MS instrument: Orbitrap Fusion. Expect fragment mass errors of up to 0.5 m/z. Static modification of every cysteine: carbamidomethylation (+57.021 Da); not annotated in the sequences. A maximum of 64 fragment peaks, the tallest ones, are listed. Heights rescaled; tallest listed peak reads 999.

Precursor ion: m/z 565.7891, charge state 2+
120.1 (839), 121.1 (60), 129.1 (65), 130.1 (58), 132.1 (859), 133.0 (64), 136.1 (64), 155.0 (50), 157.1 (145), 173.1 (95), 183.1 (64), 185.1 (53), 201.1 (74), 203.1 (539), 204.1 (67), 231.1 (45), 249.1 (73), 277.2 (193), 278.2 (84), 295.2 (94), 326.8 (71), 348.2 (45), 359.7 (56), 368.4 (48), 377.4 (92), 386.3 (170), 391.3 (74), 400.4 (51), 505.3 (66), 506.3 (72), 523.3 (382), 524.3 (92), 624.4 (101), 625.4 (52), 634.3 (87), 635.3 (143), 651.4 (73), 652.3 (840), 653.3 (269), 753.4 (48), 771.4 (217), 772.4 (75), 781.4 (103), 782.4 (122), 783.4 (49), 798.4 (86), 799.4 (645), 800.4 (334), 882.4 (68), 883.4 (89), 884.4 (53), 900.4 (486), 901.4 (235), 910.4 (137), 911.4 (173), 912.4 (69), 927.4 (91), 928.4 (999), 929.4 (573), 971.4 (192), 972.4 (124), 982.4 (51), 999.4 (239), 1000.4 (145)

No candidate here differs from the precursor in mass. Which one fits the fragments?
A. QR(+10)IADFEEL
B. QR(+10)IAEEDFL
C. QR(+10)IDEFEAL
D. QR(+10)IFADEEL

Pick C, QR(+10)IDEFEAL. Matched b and y ion counts: 4 for A, 5 for B, 10 for C and 5 for D.

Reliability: 99%
Fragment assignments:
  120.1 imm. F
  132.1 y1
  185.1 y2-H2O
  203.1 y2
  277.2 b2-H2O
  295.2 b2
  505.3 b4-H2O
  506.3 b4-NH3
  523.3 b4
  524.3 b4+i
  634.3 b5-H2O
  635.3 b5-NH3
  652.3 b5
  653.3 b5+i
  771.4 a6
  781.4 b6-H2O
  782.4 b6-NH3
  783.4 b6-NH3+i
  799.4 b6
  800.4 b6+i
  910.4 b7-H2O
  911.4 b7-NH3
  912.4 b7-NH3+i
  928.4 b7
  929.4 b7+i
  971.4 a8
  982.4 b8-NH3
  999.4 b8
  1000.4 b8+i